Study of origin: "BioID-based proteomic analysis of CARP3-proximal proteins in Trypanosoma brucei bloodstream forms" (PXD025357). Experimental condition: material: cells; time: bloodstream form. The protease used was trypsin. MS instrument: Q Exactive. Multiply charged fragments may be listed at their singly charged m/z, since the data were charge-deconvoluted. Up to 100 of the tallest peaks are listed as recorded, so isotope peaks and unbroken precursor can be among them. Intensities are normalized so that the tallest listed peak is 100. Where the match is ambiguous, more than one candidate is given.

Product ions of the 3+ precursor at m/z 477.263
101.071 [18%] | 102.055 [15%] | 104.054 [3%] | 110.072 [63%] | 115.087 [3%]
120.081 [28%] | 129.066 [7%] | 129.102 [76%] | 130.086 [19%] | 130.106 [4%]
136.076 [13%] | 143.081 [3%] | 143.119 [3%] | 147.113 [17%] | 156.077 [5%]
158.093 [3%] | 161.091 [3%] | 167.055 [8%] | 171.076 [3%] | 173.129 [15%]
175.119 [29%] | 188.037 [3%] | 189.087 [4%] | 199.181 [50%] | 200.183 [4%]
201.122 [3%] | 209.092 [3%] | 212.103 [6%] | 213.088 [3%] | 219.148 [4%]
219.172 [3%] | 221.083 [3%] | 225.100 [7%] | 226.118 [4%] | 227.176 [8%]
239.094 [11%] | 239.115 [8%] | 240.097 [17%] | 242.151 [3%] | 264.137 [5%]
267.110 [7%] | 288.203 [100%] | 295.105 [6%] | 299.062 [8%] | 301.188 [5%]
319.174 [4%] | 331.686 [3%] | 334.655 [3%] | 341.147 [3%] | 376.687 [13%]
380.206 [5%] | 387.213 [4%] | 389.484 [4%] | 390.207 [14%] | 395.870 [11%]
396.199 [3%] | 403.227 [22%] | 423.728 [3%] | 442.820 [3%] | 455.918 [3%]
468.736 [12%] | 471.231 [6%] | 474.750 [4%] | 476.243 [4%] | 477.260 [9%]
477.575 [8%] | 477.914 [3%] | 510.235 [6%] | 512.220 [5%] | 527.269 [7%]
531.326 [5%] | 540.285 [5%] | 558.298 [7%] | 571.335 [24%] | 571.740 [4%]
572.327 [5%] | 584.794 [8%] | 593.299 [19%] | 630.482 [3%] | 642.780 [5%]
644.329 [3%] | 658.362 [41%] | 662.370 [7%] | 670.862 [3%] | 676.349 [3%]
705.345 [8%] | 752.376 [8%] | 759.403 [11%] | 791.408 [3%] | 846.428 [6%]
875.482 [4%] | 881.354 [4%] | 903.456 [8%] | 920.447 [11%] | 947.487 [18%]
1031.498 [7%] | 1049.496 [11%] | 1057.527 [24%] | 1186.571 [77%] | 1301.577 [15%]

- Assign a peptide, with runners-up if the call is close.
  LLQQTSTSGGRPGK
Confidence in the match: 0.99

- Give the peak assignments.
  101.071: Imm-Q
129.102: y1-H2O
130.086: y1-NH3
130.106: y1-H2O 13C
147.113: y1
199.181: a2
200.183: a2 13C
227.176: b2
301.188: y3
380.206: y8^2
423.728: y9^2
477.260: prec^3
571.335: y6
593.299: y12-H2O^2
658.362: y7
759.403: y8
846.428: y9
947.487: y10
1057.527: y11-H2O
1186.571: y12-NH3

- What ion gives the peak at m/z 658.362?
  The annotation at m/z 658.362 is y7, which stands for the last 7 residues (SGGRPGK), charge 1+.

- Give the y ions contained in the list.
  y1, y3, y6, y7, y8, y9 and y10.

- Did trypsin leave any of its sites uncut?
  Missed sites: 0.